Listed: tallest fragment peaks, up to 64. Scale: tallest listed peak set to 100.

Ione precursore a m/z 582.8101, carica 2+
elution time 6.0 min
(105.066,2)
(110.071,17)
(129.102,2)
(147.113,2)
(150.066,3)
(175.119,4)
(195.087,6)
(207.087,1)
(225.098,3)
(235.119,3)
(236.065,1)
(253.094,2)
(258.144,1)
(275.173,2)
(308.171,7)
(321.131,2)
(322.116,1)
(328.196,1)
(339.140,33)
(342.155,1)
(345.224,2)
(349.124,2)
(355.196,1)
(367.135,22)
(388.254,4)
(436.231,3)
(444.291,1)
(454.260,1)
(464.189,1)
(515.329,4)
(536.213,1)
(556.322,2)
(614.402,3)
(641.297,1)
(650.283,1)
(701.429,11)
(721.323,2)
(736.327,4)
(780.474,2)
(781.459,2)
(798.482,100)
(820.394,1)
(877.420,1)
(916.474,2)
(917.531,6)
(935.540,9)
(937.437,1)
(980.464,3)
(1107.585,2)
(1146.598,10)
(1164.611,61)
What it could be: {"GGDHPSVAVGIR": 0.99}
Modified residues: none; Precursor error: +0.8 ppm; Backbone bonds with an ion: 10 of 11; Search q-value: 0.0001; Order not fixed by the main ion series: G2-D3
Fragment matches: 110.071 is immonium H, 175.119 is y1, 225.098 is int DH-CO, 235.119 is int HP, 253.094 is int DH, 258.144 is int SVA, 328.196 is y3-NH3, 339.140 is a4, 345.224 is y3, 349.124 is b4-H2O, 355.196 is int PSVA, 367.135 is b4, 444.291 is y4, 464.189 is b5, 515.329 is y5, 614.402 is y6, 650.283 is b7, 701.429 is y7, 721.323 is b8, 780.474 is y8-H2O, 781.459 is y8-NH3, 798.482 is y8, 820.394 is b9, 877.420 is b10, 917.531 is y9-H2O, 935.540 is y9, 1107.585 is y11, 1164.611 is parent

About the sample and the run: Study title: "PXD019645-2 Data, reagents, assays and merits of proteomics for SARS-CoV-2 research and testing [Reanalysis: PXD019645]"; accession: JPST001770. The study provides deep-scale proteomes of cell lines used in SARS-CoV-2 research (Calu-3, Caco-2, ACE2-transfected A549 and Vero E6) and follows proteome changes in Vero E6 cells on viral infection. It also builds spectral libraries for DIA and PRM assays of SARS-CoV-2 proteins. Protein digestion was performed with trypsin. Analysis was carried out on Orbitrap Fusion Lumos.